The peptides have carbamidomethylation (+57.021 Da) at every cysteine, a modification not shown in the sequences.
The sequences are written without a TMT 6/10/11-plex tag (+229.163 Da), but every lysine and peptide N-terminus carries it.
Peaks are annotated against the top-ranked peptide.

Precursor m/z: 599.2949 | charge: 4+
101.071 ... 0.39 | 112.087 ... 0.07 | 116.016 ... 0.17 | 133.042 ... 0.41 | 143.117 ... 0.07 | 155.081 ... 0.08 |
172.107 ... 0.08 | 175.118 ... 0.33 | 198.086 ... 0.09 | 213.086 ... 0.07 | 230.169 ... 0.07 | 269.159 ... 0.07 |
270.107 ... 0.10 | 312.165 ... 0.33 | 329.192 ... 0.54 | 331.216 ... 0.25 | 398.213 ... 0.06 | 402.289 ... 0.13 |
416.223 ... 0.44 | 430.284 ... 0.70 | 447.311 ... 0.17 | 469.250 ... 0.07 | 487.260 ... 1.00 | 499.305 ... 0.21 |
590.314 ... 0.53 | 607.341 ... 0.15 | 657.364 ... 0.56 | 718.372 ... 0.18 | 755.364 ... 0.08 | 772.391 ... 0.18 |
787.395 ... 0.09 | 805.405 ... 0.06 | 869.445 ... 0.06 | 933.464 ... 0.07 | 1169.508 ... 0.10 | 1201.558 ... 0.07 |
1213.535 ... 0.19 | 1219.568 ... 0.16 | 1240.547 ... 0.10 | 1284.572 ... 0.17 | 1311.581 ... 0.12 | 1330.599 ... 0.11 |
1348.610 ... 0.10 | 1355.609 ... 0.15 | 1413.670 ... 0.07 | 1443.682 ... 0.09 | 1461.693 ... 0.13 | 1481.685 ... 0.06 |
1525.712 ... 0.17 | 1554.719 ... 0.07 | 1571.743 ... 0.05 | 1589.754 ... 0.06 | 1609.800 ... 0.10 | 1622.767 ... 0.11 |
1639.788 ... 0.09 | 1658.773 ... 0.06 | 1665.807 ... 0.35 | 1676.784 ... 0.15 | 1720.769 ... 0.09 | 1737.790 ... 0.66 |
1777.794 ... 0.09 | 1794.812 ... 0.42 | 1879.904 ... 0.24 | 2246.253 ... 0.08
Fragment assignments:
Q immonium 101.071
R-NH3 immonium 112.087
C(cam) immonium 133.042
int GP 155.081
y1 175.118
int PD 213.086
intact tag 230.169
int GPD 270.107
y3-NH3 312.165
y3 329.192
b1 331.216
y4-H2O 398.213
a2 402.289
y4 416.223
b2 430.284
y5-H2O 469.250
y5 487.260
b3 590.314
y7 657.364
b4 718.372
y8-NH3 755.364
y8 772.391
b5-H2O 787.395
b5 805.405
y9 869.445
b6 933.464
b8 1213.535
b9 1284.572
y14-H2O 1330.599
y14 1348.610
b10 1355.609
y15-H2O 1443.682
y15 1461.693
b12 1525.712
y16-H2O 1571.743
y16 1589.754
b13 1622.767
y17-H2O 1658.773
y17 1676.784
b14-NH3 1720.769
b14 1737.790
b15-NH3 1777.794
b15 1794.812
Matches:
1) TVCQSQLEAALGPDGIASPGR and a calcium ion in place of two protons (+37.947 Da), position not fixed by the fragments: very likely, 90%
Taxon: Nematostella vectensis | Neutral mass: 2393.150 Da

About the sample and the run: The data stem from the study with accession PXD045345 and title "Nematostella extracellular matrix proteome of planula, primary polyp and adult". Taxonomy: Nematostella vectensis. Experimental condition: material: decellularized mesoglea (extracellular matrix). Digestion enzyme: trypsin. Which instrument? Q Exactive.